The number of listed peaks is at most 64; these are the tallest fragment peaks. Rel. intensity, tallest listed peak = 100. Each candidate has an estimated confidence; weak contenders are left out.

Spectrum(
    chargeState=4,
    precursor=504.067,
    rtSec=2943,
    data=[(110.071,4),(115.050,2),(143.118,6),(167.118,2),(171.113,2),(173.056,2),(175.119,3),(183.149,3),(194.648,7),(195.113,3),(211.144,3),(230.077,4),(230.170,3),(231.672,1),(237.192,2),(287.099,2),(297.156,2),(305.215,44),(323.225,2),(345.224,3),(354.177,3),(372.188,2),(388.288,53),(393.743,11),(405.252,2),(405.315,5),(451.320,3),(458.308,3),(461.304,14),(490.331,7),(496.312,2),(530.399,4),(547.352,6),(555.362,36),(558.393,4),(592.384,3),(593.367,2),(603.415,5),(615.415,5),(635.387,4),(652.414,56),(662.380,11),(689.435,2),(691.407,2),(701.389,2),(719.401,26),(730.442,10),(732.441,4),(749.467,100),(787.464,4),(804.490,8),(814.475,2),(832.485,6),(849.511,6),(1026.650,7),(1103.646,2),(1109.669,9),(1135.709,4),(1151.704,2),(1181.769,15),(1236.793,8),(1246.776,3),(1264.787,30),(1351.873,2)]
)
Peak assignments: [(175.119, "y1"), (345.224, "y3"), (458.308, "y4"), (555.362, "y5"), (652.414, "y6"), (749.467, "y7"), (1181.769, "y8"), (1351.873, "y10"), (490.331, "b2"), (547.352, "b3"), (662.380, "b4"), (719.401, "b5"), (832.485, "b6"), (1264.787, "b7"), (635.387, "y6-17"), (732.441, "y7-17"), (701.389, "b5-18"), (814.475, "b6-18"), (1246.776, "b7-18"), (405.315, "a1"), (691.407, "a5"), (804.490, "a6"), (1236.793, "a7"), (115.050, "int GG"), (143.118, "int GL-28"), (167.118, "int PP-28"), (171.113, "int GL"), (173.056, "int GD"), (183.149, "int PI-28"), (195.113, "int PP"), (211.144, "int PI"), (230.077, "int GGD"), (287.099, "int GGDG"), (405.252, "int PPPI"), (603.415, "int GLK[+304.2071]"), (305.215, "intact tag")]
Candidate: K[+304.2071]GGDGLK[+304.2071]PPPIIGR (fairly confident); alternatively [+304.2071]-KGGDGLK[+304.2071]PPPIIGR (doubtful)
Same sequence; the site is what is uncertain.
Elemental formula: C79[13C]14H159N21[15N]4O23 | Calculated mass: 2012.2392 Da | Share of listed intensity explained: 71% | Cleavages seen: 11 of 13 | Source protein: Obg-like ATPase 1 (Ola1, A0JPJ7) | Residues: 5-18 | Organism: Rattus norvegicus | Observed mass: 2012.239 Da

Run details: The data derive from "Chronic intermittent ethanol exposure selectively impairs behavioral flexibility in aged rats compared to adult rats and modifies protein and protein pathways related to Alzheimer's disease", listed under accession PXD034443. The sample originates from Rattus norvegicus. Sample conditions: material: hippocampus; time: young adult (8 weeks old at start); tmt mix: ethanol gavage and water gavage rats; fraction: 11. Proteins were subjected to digestion with trypsin. Mass spectrometer: Q Exactive HF.